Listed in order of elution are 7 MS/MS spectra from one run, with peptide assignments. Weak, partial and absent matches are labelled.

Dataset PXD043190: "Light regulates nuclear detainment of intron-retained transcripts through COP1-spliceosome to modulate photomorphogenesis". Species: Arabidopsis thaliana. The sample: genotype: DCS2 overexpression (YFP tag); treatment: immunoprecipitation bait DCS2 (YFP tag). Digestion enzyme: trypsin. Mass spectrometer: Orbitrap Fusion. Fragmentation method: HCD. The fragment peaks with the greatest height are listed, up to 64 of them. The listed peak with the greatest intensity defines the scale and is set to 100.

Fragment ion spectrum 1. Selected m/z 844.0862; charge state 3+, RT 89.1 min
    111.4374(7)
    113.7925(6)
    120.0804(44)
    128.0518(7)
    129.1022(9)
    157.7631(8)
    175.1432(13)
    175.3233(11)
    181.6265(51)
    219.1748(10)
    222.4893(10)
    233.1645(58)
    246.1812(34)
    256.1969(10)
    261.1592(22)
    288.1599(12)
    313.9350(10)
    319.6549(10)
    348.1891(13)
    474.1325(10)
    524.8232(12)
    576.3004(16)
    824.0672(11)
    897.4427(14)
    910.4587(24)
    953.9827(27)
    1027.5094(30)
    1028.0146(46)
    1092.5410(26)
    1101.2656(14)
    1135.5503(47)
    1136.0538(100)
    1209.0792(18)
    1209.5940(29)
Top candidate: IFSEFSGGIRPVDEVGYTGTGDVK
Est. probability: 90%
Lower-ranked matches: none in contention
Modified residues: none | Error: -0.8 ppm
Fragment annotation:
    111.4374(7) unknown
    113.7925(6) unknown
    120.0804(44) imm F
    128.0518(7) unknown
    129.1022(9) y1-18
    157.7631(8) unknown
    175.1432(13) unknown
    175.3233(11) unknown
    181.6265(51) unknown
    219.1748(10) unknown
    222.4893(10) unknown
    233.1645(58) a2
    246.1812(34) y2
    256.1969(10) unknown
    261.1592(22) b2
    288.1599(12) unknown
    313.9350(10) unknown
    319.6549(10) unknown
    348.1891(13) b3
    474.1325(10) unknown
    524.8232(12) unknown
    576.3004(16) y6
    824.0672(11) unknown
    897.4427(14) y9
    910.4587(24) y18^2
    953.9827(27) y19^2
    1027.5094(30) y20^2
    1028.0146(46) y20^2 13C
    1092.5410(26) unknown
    1101.2656(14) unknown
    1135.5503(47) y22^2
    1136.0538(100) y22^2 13C
    1209.0792(18) y23^2
    1209.5940(29) unknown

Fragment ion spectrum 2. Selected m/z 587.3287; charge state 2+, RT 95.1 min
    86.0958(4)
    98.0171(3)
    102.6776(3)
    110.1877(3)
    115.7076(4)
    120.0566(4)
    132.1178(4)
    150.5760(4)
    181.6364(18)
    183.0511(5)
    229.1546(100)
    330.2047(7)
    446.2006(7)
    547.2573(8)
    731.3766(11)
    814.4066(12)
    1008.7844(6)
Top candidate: IPANYTALTPL
Est. probability: 70%
Lower-ranked matches: none in contention
Fragment annotation:
    86.0958(4) imm L/I
    98.0171(3) unknown
    102.6776(3) unknown
    110.1877(3) unknown
    115.7076(4) unknown
    120.0566(4) unknown
    132.1178(4) unknown
    150.5760(4) unknown
    181.6364(18) unknown
    183.0511(5) unknown
    229.1546(100) y2
    330.2047(7) y3
    446.2006(7) int(PANY)
    547.2573(8) unknown
    731.3766(11) b7
    814.4066(12) unknown
    1008.7844(6) unknown

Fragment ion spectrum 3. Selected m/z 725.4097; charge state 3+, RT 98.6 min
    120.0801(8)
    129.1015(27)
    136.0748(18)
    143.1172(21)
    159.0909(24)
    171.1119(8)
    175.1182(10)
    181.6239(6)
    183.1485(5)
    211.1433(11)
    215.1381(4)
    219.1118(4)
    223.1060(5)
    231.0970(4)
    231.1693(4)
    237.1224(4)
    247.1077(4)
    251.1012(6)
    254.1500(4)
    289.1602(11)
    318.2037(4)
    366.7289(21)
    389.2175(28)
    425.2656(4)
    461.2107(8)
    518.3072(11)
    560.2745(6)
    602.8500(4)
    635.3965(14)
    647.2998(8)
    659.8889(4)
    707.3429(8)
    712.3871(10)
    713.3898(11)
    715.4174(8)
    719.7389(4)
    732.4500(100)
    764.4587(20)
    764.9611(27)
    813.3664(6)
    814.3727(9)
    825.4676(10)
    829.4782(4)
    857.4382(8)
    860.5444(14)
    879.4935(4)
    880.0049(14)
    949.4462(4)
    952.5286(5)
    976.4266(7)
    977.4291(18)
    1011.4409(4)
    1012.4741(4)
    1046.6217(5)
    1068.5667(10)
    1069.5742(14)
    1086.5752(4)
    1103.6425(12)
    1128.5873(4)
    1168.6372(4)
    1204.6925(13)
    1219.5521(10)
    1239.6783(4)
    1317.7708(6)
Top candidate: GIT(-h2o)YTEPLLTGWKPPLHIR
Est. probability: 80%
Lower-ranked matches: GITYT(-h2o)EPLLTGWKPPLHIR [5%]
Organism: Arabidopsis thaliana
Fragment annotation (first sequence):
    120.0801(8) unknown
    129.1015(27) unknown
    136.0748(18) imm Y
    143.1172(21) a2
    159.0909(24) imm W
    171.1119(8) b2
    175.1182(10) y1
    181.6239(6) unknown
    183.1485(5) int(PL-28)
    211.1433(11) int(PL)
    215.1381(4) int(LT)
    219.1118(4) int(T(-h2o)Y-28)
    223.1060(5) unknown
    231.0970(4) int(TE)
    231.1693(4) unknown
    237.1224(4) unknown
    247.1077(4) int(T(-h2o)Y)
    251.1012(6) unknown
    254.1500(4) b3
    289.1602(11) unknown
    318.2037(4) y5^2
    366.7289(21) y6^2
    389.2175(28) unknown
    425.2656(4) y3
    461.2107(8) unknown
    518.3072(11) unknown
    560.2745(6) unknown
    602.8500(4) y10^2
    635.3965(14) y5
    647.2998(8) b6
    659.8889(4) unknown
    707.3429(8) unknown
    712.3871(10) unknown
    713.3898(11) unknown
    715.4174(8) y6-17
    719.7389(4) prec-17^3
    732.4500(100) y6
    764.4587(20) y13^2
    764.9611(27) y13^2 13C
    813.3664(6) unknown
    814.3727(9) unknown
    825.4676(10) unknown
    829.4782(4) unknown
    857.4382(8) b8
    860.5444(14) y7
    879.4935(4) unknown
    880.0049(14) unknown
    949.4462(4) unknown
    952.5286(5) unknown
    976.4266(7) unknown
    977.4291(18) unknown
    1011.4409(4) unknown
    1012.4741(4) unknown
    1046.6217(5) y8
    1068.5667(10) unknown
    1069.5742(14) unknown
    1086.5752(4) unknown
    1103.6425(12) y9
    1128.5873(4) b11
    1168.6372(4) unknown
    1204.6925(13) y10
    1219.5521(10) unknown
    1239.6783(4) unknown
    1317.7708(6) y11

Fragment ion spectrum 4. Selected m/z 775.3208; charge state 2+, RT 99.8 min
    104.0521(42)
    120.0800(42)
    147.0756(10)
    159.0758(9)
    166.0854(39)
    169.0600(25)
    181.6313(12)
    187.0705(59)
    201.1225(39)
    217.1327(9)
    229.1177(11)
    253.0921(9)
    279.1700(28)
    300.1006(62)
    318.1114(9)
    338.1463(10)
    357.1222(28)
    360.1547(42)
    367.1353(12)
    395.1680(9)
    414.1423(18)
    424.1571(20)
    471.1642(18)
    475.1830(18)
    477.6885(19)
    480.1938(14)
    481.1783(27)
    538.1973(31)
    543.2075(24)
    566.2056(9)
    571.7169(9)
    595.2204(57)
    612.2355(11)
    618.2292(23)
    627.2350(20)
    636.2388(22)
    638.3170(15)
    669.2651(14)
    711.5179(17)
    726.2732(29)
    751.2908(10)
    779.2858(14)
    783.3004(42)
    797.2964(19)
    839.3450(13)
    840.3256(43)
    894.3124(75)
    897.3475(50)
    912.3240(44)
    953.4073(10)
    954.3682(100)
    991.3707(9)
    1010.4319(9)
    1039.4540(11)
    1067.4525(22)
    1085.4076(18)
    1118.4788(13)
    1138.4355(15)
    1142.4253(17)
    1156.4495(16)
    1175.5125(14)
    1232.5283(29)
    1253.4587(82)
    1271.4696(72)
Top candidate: EGMGGGGGGHDPFDIF
Est. probability: 99%
Lower-ranked matches: none in contention
Modified residues: none | Error: -2.1 ppm
Fragment annotation:
    104.0521(42) imm M
    120.0800(42) imm F
    147.0756(10) unknown
    159.0758(9) a2
    166.0854(39) y1
    169.0600(25) b2-18
    181.6313(12) unknown
    187.0705(59) b2
    201.1225(39) int(DI-28)
    217.1327(9) unknown
    229.1177(11) int(DI)
    253.0921(9) int(HD)
    279.1700(28) y2
    300.1006(62) b3-18
    318.1114(9) b3
    338.1463(10) unknown
    357.1222(28) b4-18
    360.1547(42) int(DPF)
    367.1353(12) int(GGHD)
    395.1680(9) unknown
    414.1423(18) b5-18
    424.1571(20) unknown
    471.1642(18) b6-18
    475.1830(18) int(DPFD)
    477.6885(19) unknown
    480.1938(14) unknown
    481.1783(27) unknown
    538.1973(31) unknown
    543.2075(24) unknown
    566.2056(9) unknown
    571.7169(9) unknown
    595.2204(57) unknown
    612.2355(11) unknown
    618.2292(23) unknown
    627.2350(20) b14-18^2
    636.2388(22) b14^2
    638.3170(15) y5
    669.2651(14) unknown
    711.5179(17) unknown
    726.2732(29) unknown
    751.2908(10) unknown
    779.2858(14) b10-18
    783.3004(42) unknown
    797.2964(19) b10
    839.3450(13) unknown
    840.3256(43) unknown
    894.3124(75) b11-18
    897.3475(50) unknown
    912.3240(44) b11
    953.4073(10) unknown
    954.3682(100) unknown
    991.3707(9) b12-18
    1010.4319(9) unknown
    1039.4540(11) unknown
    1067.4525(22) unknown
    1085.4076(18) unknown
    1118.4788(13) y11
    1138.4355(15) b13-18
    1142.4253(17) unknown
    1156.4495(16) b13
    1175.5125(14) y12
    1232.5283(29) y13
    1253.4587(82) b14-18
    1271.4696(72) b14

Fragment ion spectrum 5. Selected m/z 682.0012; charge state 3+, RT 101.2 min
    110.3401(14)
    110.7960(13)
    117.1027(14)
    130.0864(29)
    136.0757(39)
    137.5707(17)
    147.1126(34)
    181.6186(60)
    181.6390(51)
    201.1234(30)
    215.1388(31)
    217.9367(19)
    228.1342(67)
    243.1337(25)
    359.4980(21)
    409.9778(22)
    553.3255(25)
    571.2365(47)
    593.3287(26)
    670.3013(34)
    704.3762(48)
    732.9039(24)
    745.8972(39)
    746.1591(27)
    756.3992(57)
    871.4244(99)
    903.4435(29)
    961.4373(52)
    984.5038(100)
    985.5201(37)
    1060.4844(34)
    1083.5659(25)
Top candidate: VQYPGTEGEVLDYAEFVK
Est. probability: 90%
Lower-ranked matches: none in contention
Modified residues: none | Error: -0.9 ppm
Fragment annotation:
    110.3401(14) unknown
    110.7960(13) unknown
    117.1027(14) unknown
    130.0864(29) y1-17
    136.0757(39) imm Y
    137.5707(17) unknown
    147.1126(34) y1
    181.6186(60) unknown
    181.6390(51) unknown
    201.1234(30) unknown
    215.1388(31) unknown
    217.9367(19) unknown
    228.1342(67) b2
    243.1337(25) unknown
    359.4980(21) unknown
    409.9778(22) unknown
    553.3255(25) unknown
    571.2365(47) int(PGTEGE)
    593.3287(26) y5
    670.3013(34) unknown
    704.3762(48) unknown
    732.9039(24) unknown
    745.8972(39) unknown
    746.1591(27) unknown
    756.3992(57) y6
    871.4244(99) y7
    903.4435(29) unknown
    961.4373(52) b9
    984.5038(100) y8
    985.5201(37) unknown
    1060.4844(34) b10
    1083.5659(25) y9

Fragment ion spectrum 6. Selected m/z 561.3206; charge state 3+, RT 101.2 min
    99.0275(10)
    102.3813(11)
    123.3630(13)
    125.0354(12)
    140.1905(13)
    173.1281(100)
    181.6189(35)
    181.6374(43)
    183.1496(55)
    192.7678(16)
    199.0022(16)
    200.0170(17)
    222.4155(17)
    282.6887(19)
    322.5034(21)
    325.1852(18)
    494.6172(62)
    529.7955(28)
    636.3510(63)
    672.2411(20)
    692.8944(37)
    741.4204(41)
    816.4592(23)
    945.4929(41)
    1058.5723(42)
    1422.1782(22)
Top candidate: SIPLNVLEEIKDGVR
Est. probability: 90%
Lower-ranked matches: none in contention
Modified residues: none | Error: -0.6 ppm
Fragment annotation:
    99.0275(10) unknown
    102.3813(11) unknown
    123.3630(13) unknown
    125.0354(12) unknown
    140.1905(13) unknown
    173.1281(100) a2
    181.6189(35) unknown
    181.6374(43) unknown
    183.1496(55) unknown
    192.7678(16) unknown
    199.0022(16) unknown
    200.0170(17) unknown
    222.4155(17) unknown
    282.6887(19) unknown
    322.5034(21) unknown
    325.1852(18) int(PLN)
    494.6172(62) y13^3
    529.7955(28) y9^2
    636.3510(63) y11^2
    672.2411(20) unknown
    692.8944(37) y12^2
    741.4204(41) y13^2
    816.4592(23) y7
    945.4929(41) y8
    1058.5723(42) y9
    1422.1782(22) unknown

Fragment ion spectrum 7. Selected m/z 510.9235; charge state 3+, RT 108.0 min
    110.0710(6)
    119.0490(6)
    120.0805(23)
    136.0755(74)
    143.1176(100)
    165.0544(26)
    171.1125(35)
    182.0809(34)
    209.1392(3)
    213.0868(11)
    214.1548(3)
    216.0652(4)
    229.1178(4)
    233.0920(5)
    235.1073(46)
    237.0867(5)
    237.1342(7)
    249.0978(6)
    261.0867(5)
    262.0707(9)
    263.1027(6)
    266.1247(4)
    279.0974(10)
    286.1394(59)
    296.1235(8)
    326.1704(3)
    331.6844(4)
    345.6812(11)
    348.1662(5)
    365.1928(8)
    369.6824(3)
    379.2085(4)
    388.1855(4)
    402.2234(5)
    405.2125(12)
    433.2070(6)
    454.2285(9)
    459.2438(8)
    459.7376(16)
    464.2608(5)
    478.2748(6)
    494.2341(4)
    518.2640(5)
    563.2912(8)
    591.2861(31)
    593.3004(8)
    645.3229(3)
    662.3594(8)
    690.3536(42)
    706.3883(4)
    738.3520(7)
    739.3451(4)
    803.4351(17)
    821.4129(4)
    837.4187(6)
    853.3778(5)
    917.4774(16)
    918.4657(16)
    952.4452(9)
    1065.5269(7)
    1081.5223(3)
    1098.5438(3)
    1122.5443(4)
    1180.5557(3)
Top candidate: GLDFPDIQHVINY
Est. probability: 99%
Lower-ranked matches: none in contention
Modified residues: none | Error: -1.8 ppm
Fragment annotation:
    110.0710(6) imm H
    119.0490(6) unknown
    120.0805(23) imm F
    136.0755(74) imm Y
    143.1176(100) a2
    165.0544(26) unknown
    171.1125(35) b2
    182.0809(34) y1
    209.1392(3) int(HV-28)
    213.0868(11) int(PD)
    214.1548(3) unknown
    216.0652(4) unknown
    229.1178(4) int(LD)
    233.0920(5) unknown
    235.1073(46) int(DF-28)
    237.0867(5) unknown
    237.1342(7) int(HV)
    249.0978(6) unknown
    261.0867(5) unknown
    262.0707(9) unknown
    263.1027(6) int(DF)
    266.1247(4) int(QH)
    279.0974(10) y2-17
    286.1394(59) b3
    296.1235(8) y2
    326.1704(3) int(PDI)
    331.6844(4) unknown
    345.6812(11) unknown
    348.1662(5) unknown
    365.1928(8) int(QHV)
    369.6824(3) unknown
    379.2085(4) int(IQH)
    388.1855(4) unknown
    402.2234(5) unknown
    405.2125(12) a4
    433.2070(6) b4
    454.2285(9) int(PDIQ)
    459.2438(8) unknown
    459.7376(16) unknown
    464.2608(5) int(HVIN)
    478.2748(6) int(IQHV)
    494.2341(4) int(DIQH)
    518.2640(5) unknown
    563.2912(8) unknown
    591.2861(31) int(PDIQH)
    593.3004(8) unknown
    645.3229(3) unknown
    662.3594(8) unknown
    690.3536(42) int(PDIQHV)
    706.3883(4) unknown
    738.3520(7) unknown
    739.3451(4) unknown
    803.4351(17) unknown
    821.4129(4) unknown
    837.4187(6) unknown
    853.3778(5) unknown
    917.4774(16) unknown
    918.4657(16) unknown
    952.4452(9) unknown
    1065.5269(7) unknown
    1081.5223(3) y9-17
    1098.5438(3) unknown
    1122.5443(4) unknown
    1180.5557(3) unknown